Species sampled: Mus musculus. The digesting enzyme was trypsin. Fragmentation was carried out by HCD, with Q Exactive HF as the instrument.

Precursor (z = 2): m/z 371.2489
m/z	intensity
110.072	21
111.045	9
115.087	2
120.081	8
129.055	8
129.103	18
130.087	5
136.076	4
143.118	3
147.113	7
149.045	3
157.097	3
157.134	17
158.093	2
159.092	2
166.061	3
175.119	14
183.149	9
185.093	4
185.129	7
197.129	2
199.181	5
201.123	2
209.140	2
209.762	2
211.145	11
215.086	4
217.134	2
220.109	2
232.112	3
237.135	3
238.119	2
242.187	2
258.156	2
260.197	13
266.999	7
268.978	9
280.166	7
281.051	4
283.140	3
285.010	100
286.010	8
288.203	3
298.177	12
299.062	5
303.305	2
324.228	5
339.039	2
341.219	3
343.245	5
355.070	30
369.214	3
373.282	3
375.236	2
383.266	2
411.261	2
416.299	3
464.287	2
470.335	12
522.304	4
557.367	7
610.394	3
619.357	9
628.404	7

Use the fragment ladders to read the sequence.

The precursor ion at m/z 371.2489 carries charge 2+, so its neutral mass is 740.483 Da.

y series read C-terminus first; origin at water plus a proton (19.018):
y1 147.113: +128.095 = K
y2 260.197: +113.084 = L/I
y3 373.282: +113.085 = L/I
y4 470.335: +97.053 = P
y5 557.367: +87.032 = S
y6 628.404: +71.037 = A
The whole peptide (MH+) lies 113.09 above the last y ion, matching L/I

From the N-terminus, the b series, with one proton (1.007) as its origin:
b2 185.129: +184.122 = a gap consistent with A + L/I
b4 369.214: +184.085 = a gap consistent with P + S
From the final b ion to the whole peptide (MH+ minus water): 354.27 = a gap that this step does not resolve

With a calculated mass of 740.480 Da, LASPLLK is the matched peptide. These steps cannot tell L from I.

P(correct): 99%
Fragment annotation: 129.103 = y1-18 | 157.134 = a2 | 260.197 = y2 | 470.335 = y4 | 628.404 = y6 | 557.367 = y5 | 185.129 = b2 | 147.113 = y1 | 130.087 = y1-17 | 369.214 = b4 | 373.282 = y3 | 341.219 = a4 | 610.394 = y6-18 | 242.187 = y2-18 | 464.287 = b5-18